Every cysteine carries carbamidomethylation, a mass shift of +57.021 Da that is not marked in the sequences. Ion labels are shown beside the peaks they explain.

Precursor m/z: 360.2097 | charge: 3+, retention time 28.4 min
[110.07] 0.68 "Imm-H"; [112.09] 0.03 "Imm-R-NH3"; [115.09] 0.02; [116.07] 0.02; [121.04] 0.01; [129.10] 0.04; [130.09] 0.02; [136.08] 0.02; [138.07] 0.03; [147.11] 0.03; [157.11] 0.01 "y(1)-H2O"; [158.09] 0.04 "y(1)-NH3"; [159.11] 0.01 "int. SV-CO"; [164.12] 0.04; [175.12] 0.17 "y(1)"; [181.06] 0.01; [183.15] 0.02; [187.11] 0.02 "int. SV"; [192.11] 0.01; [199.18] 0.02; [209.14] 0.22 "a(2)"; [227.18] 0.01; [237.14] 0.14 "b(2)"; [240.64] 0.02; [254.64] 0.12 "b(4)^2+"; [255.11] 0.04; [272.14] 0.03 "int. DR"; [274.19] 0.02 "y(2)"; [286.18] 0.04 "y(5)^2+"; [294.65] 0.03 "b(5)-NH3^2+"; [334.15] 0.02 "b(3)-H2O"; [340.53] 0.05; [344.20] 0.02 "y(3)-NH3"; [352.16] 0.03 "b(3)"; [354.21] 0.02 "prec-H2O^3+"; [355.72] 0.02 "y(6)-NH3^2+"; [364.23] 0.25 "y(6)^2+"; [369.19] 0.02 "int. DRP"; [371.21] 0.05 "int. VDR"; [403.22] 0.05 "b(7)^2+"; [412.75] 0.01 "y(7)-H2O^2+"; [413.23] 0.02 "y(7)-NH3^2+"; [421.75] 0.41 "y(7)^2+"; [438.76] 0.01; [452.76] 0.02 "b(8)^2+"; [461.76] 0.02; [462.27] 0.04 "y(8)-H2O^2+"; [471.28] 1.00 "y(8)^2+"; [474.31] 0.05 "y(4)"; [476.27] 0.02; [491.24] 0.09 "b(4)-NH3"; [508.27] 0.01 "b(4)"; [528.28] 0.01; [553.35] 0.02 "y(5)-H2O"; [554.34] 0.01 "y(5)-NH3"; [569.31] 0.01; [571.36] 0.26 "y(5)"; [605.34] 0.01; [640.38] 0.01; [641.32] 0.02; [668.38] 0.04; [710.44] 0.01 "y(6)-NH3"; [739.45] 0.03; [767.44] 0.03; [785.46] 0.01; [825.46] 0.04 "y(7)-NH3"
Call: HVDRPLSVR (confident, 99%)
Mods: none
Elemental formula: C46H79N17O13
Monoisotopic mass: 1077.6043 Da
Intensity explained: 86%
Protein: Platelet-derived growth factor receptor beta (PDGFRB, P09619)
Position in protein: 499-507

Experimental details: The material is from Homo sapiens. Fragmentation = HCD.